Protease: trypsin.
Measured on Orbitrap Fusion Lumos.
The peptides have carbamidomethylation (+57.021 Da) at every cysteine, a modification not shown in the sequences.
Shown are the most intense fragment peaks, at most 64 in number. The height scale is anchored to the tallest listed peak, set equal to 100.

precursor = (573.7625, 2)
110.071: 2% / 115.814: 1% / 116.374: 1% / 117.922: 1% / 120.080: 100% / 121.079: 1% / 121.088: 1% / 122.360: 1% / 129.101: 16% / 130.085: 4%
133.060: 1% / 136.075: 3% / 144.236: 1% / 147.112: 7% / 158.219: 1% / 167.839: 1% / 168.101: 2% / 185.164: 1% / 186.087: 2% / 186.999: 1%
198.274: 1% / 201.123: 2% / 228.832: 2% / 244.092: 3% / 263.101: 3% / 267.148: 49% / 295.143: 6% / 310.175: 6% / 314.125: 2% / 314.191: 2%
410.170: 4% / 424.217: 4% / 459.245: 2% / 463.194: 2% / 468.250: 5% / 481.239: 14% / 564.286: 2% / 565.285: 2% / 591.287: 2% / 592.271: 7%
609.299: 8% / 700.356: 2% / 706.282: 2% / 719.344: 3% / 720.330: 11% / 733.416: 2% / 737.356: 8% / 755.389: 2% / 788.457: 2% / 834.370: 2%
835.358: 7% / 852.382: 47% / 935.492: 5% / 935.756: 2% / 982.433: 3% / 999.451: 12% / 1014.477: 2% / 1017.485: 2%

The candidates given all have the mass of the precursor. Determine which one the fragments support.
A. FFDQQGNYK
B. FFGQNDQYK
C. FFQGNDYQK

The answer is A. b and y ions matched to peaks: 10 for A, 5 for B and 4 for C.

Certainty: 99%
Fragment ions:
m/z 120.080: immonium F
m/z 129.101: y1-H2O
m/z 130.085: y1-NH3
m/z 136.075: immonium Y
m/z 147.112: y1
m/z 186.087: internal QG
m/z 244.092: internal DQ
m/z 263.101: internal FD
m/z 267.148: a2
m/z 295.143: b2
m/z 310.175: y2
m/z 410.170: b3
m/z 424.217: y3
m/z 463.194: internal QGNY
m/z 481.239: y4
m/z 592.271: y5-NH3
m/z 609.299: y5
m/z 706.282: b6-NH3
m/z 720.330: y6-NH3
m/z 737.356: y6
m/z 834.370: y7-H2O
m/z 835.358: y7-NH3
m/z 852.382: y7
m/z 999.451: y8